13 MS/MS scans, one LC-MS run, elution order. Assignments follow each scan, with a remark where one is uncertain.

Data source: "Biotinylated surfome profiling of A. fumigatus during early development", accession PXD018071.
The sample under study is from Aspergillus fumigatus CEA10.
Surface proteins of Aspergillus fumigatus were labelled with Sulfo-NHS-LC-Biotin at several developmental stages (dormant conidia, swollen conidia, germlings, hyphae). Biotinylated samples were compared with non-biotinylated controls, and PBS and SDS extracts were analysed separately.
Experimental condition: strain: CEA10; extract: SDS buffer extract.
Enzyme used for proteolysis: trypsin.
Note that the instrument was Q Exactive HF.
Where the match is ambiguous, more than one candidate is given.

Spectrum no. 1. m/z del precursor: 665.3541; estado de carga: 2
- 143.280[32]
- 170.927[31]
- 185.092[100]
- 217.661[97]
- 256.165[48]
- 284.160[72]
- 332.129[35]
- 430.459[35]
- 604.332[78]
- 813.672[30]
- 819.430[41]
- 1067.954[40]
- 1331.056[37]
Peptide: [+42.0106]-AAVAENKPATTSK
P(correct): 65%
Alternative assignments: something else (35%)
Interpreted peaks:
m/z 604.332: y6
m/z 185.092: b2 +[+42.0106]-AA
m/z 284.160: b3 +V
m/z 256.165: a3

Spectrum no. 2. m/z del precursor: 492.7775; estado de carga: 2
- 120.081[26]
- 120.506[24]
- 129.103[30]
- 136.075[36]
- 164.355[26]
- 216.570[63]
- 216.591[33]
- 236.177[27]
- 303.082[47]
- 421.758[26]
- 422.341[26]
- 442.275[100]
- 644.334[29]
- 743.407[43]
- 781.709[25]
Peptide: IQVSDPVAR
P(correct): 85%
Alternative assignments: something else (15%)
Interpreted peaks:
m/z 442.275: y4
m/z 644.334: y6 +SD
m/z 743.407: y7 +V

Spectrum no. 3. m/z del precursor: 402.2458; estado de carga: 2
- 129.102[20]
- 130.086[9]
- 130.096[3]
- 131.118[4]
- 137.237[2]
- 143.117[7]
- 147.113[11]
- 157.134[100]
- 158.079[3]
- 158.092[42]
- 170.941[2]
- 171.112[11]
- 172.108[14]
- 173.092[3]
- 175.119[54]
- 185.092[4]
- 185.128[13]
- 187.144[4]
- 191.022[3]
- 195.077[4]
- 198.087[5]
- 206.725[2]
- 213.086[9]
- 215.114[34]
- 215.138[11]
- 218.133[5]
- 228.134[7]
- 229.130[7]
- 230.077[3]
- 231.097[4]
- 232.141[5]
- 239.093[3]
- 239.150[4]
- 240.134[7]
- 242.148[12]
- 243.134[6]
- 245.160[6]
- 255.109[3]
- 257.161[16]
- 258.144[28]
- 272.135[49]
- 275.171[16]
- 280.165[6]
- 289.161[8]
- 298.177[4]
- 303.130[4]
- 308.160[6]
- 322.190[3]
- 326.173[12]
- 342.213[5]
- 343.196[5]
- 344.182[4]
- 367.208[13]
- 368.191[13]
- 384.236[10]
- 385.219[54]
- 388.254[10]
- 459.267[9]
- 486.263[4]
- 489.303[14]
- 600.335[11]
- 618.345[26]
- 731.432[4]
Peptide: not identified

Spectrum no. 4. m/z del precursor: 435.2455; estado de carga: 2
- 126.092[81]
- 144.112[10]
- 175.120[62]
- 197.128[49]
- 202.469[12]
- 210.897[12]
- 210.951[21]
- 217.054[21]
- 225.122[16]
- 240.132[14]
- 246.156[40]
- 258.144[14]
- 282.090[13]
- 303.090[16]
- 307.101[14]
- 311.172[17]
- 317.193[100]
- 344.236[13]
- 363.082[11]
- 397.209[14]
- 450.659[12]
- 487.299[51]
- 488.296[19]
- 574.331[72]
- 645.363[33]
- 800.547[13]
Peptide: [-17.0265]-QLNTLAAR
P(correct): 50%
Alternative assignments: something else (50%)
Interpreted peaks:
m/z 175.120: y1 +R
m/z 246.156: y2 +A
m/z 317.193: y3 +A
m/z 645.363: y6 +NTL
m/z 225.122: b2 +[-17.0265]-QL
m/z 197.128: a2
m/z 311.172: a3

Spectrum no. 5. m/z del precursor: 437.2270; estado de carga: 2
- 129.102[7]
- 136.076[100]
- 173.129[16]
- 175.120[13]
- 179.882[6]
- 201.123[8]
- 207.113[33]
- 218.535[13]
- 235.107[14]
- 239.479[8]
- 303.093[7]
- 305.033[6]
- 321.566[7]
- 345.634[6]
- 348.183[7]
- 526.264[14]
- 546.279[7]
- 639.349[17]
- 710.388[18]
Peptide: YALSTYR
P(correct): 85%
Alternative assignments: something else (15%)
Interpreted peaks:
m/z 175.120: y1 +R
m/z 526.264: y4 +STY
m/z 639.349: y5 +L
m/z 710.388: y6 +A
m/z 235.107: b2 +YA
m/z 207.113: a2
m/z 173.129: internal LS-CO
m/z 201.123: internal LS
m/z 136.076: imm Y

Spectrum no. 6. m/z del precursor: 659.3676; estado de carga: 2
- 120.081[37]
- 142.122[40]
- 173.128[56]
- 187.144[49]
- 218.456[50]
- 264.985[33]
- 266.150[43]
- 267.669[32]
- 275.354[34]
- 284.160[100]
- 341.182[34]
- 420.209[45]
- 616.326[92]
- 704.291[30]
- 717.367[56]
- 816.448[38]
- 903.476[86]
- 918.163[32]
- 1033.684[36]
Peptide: ITSISVTPVSGEK
P(correct): 90%
Alternative assignments: -
Interpreted peaks:
m/z 420.209: y4
m/z 616.326: y6 +PV
m/z 717.367: y7 +T
m/z 816.448: y8 +V
m/z 903.476: y9 +S
m/z 284.160: b3-H2O
m/z 187.144: a2
m/z 341.182: internal PVSG

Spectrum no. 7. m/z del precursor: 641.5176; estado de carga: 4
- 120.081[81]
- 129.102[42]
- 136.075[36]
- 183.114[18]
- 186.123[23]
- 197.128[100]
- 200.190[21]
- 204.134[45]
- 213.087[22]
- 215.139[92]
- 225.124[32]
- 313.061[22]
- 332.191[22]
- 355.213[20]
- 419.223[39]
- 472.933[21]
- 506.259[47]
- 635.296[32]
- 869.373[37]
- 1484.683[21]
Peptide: unassigned

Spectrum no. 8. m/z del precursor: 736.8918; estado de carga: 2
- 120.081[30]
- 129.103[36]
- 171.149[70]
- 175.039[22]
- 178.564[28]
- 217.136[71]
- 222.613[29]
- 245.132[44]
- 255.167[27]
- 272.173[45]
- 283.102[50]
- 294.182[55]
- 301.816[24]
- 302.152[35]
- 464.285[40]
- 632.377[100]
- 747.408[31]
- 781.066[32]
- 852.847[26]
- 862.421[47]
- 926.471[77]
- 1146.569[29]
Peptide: VVQGNLDDPAGIFK
P(correct): 90%
Alternative assignments: -
Interpreted peaks:
m/z 294.182: y2 +FK
m/z 464.285: y4 +GI
m/z 632.377: y6 +PA
m/z 747.408: y7 +D
m/z 862.421: y8 +D
m/z 1146.569: y11 +GNL
m/z 129.103: y1-H2O
m/z 171.149: a2
m/z 120.081: imm F

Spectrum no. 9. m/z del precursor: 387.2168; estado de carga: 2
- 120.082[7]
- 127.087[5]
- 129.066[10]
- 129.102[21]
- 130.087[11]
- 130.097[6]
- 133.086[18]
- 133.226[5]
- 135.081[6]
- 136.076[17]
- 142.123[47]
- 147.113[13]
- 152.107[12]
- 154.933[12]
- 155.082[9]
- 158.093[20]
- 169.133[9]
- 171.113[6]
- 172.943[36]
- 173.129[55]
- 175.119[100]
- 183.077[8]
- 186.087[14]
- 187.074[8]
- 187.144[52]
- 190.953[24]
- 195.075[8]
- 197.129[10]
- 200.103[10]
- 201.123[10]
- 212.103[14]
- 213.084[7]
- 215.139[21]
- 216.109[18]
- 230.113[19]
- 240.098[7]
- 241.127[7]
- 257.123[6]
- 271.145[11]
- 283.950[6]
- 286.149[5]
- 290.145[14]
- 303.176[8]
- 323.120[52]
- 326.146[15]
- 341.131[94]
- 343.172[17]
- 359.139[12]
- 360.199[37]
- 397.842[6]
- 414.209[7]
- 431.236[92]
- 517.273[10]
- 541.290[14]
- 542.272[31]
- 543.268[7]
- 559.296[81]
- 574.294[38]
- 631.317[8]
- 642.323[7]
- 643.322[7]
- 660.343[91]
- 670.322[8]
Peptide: ITQAGQR
P(correct): 98%
Alternative assignments: -
Interpreted peaks:
m/z 175.119: y1 +R
m/z 303.176: y2 +Q
m/z 360.199: y3 +G
m/z 431.236: y4 +A
m/z 559.296: y5 +Q
m/z 660.343: y6 +T
m/z 215.139: b2 +IT
m/z 158.093: y1-NH3
m/z 286.149: y2-NH3
m/z 343.172: y3-NH3
m/z 414.209: y4-NH3
m/z 542.272: y5-NH3
m/z 643.322: y6-NH3
m/z 197.129: b2-H2O
m/z 187.144: a2
m/z 129.066: internal AG
m/z 186.087: internal GQ
m/z 200.103: internal QA
m/z 212.103: internal TQ-H2O
m/z 230.113: internal TQ
m/z 257.123: internal QAG

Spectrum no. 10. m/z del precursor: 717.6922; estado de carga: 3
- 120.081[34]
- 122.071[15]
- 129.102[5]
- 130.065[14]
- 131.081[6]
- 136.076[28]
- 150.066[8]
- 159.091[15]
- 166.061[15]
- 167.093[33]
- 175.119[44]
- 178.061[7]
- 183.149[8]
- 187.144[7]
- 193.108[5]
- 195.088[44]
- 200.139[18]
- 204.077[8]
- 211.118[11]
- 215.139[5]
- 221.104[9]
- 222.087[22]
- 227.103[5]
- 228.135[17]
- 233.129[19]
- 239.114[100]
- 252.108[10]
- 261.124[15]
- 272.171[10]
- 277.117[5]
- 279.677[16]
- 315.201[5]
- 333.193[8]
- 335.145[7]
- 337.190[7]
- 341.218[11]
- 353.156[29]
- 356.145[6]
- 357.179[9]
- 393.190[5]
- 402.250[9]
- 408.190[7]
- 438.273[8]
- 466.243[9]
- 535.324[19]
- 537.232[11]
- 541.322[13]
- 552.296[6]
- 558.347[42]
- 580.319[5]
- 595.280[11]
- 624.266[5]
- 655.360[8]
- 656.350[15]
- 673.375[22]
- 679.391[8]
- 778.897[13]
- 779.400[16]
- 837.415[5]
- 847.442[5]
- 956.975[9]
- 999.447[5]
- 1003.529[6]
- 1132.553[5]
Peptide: no confident match

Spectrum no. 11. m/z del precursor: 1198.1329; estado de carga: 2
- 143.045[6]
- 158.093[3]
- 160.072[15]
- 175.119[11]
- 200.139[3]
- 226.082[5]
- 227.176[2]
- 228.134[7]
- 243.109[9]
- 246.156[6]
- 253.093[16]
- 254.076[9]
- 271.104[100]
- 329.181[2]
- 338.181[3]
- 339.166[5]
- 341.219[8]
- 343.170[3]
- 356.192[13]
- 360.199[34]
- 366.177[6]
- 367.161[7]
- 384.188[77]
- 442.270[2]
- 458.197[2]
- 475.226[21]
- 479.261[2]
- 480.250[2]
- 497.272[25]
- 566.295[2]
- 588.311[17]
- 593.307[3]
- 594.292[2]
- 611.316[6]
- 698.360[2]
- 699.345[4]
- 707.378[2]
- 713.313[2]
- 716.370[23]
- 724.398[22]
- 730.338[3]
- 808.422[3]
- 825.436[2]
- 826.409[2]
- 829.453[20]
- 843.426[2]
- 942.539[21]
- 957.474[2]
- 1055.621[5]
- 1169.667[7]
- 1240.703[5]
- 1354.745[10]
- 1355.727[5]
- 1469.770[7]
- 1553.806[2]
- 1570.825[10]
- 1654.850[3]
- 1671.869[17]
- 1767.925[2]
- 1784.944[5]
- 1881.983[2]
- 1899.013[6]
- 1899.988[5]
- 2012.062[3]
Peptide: not identified

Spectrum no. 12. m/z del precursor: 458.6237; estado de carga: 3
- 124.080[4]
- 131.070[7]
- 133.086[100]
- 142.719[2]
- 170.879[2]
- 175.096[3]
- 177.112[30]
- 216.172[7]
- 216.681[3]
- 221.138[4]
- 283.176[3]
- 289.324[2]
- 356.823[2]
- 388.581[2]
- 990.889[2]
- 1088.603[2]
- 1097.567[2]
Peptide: unknown

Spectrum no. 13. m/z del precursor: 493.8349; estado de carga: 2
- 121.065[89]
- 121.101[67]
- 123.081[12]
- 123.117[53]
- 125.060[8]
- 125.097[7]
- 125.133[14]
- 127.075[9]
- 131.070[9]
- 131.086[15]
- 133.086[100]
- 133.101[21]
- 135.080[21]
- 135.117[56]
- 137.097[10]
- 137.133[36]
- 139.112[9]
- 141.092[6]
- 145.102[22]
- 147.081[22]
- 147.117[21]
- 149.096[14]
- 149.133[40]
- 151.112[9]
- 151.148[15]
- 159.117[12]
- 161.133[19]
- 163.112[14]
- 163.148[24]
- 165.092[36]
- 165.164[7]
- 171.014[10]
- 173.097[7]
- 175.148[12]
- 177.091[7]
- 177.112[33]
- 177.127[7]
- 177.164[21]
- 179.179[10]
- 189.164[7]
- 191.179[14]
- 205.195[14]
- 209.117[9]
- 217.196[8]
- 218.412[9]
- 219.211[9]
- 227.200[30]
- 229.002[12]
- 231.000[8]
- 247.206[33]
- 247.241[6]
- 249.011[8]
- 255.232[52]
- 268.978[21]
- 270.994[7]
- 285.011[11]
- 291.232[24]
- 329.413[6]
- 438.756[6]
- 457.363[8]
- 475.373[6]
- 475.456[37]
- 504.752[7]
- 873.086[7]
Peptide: unassigned